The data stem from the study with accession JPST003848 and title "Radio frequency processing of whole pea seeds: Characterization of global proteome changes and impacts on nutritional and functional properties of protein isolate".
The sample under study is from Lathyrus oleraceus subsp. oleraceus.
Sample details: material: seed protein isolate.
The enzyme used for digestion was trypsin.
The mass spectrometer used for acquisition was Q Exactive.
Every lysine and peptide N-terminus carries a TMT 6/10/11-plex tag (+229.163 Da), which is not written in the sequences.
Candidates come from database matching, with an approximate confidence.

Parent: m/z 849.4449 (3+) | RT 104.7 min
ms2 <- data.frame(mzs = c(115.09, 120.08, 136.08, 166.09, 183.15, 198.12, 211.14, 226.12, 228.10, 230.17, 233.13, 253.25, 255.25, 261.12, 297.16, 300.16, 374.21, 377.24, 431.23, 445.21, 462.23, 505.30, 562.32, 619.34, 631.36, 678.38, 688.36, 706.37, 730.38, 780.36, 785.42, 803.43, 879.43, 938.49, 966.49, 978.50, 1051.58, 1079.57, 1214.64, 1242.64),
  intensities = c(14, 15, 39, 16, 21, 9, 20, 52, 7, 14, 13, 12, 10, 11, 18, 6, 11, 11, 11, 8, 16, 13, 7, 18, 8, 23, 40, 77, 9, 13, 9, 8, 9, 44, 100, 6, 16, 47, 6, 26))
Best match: FQGGSPYIYPLYGLGELPQAF (confidence 0.99)
Modified residues: only the fixed ones
Precursor mass error: +1.3 ppm
Bonds covered: 11 of 20
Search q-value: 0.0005
Neutral mass: 2545.313 Da
Assigned peaks: F immonium at 120.08 | Y immonium at 136.08 | y1 at 166.09 | PL-28 internal at 183.15 | PQ-28 internal at 198.12 | PL internal at 211.14 | PQ internal at 226.12 | cleaved tag at 230.17 | PY-28 internal at 233.13 | PY internal at 261.12 | PQA internal at 297.16 | LGE internal at 300.16 | PYI internal at 374.21 | b1 at 377.24 | PLYG internal at 431.23 | y4-17 at 445.21 | y4 at 462.23 | b2 at 505.30 | b3 at 562.32 | b4 at 619.34 | a5 at 678.38 | b5-18 at 688.36 | b5 at 706.37 | b6-18 at 785.42 | b6 at 803.43 | a7 at 938.49 | b7 at 966.49 | a8 at 1051.58 | b8 at 1079.57 | a9 at 1214.64 | b9 at 1242.64